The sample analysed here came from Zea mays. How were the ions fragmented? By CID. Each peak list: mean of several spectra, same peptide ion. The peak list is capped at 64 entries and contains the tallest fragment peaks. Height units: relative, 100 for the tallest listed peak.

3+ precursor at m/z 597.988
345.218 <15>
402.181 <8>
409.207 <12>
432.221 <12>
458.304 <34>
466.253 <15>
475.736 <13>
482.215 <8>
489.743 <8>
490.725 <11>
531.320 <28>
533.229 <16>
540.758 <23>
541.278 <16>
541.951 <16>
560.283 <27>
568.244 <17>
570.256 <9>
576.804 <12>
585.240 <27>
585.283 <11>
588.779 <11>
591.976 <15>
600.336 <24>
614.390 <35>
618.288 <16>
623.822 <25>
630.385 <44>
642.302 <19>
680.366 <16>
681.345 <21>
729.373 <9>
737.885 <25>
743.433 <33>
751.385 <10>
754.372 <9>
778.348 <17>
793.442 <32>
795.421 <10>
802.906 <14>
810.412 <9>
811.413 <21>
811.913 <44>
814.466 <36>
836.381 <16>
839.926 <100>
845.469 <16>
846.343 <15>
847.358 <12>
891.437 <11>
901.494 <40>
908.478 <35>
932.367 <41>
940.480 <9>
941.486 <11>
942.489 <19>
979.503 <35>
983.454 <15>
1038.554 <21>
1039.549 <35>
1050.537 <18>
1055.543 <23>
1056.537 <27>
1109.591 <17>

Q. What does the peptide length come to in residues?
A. Residues: 17.

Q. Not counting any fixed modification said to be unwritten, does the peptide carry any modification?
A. No, nothing to report.

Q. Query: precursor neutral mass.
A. Neutral mass: 1790.942 Da; formula: (m/z − 1.00728) × 3.

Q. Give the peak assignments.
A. 345.218 -> y3 | 458.304 -> y4 | 489.743 -> b9^2+ | 541.278 -> y15^3+ | 560.283 -> y16^3+ | 591.976 -> parent-18^3+ | 614.390 -> y6 | 618.288 -> b12^2+ | 623.822 -> y12^2+ | 680.366 -> y13^2+ | 729.373 -> y14-17^2+ | 737.885 -> y14^2+ | 743.433 -> y7 | 754.372 -> b7 | 802.906 -> y15-17^2+ | 811.413 -> y15^2+ | 814.466 -> y8 | 839.926 -> y16^2+ | 891.437 -> b8 | 901.494 -> y9 | 1038.554 -> y10 | 1109.591 -> y11

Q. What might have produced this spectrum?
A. LGFDLHAHSAEGVLAVR
Chance of being right: 99%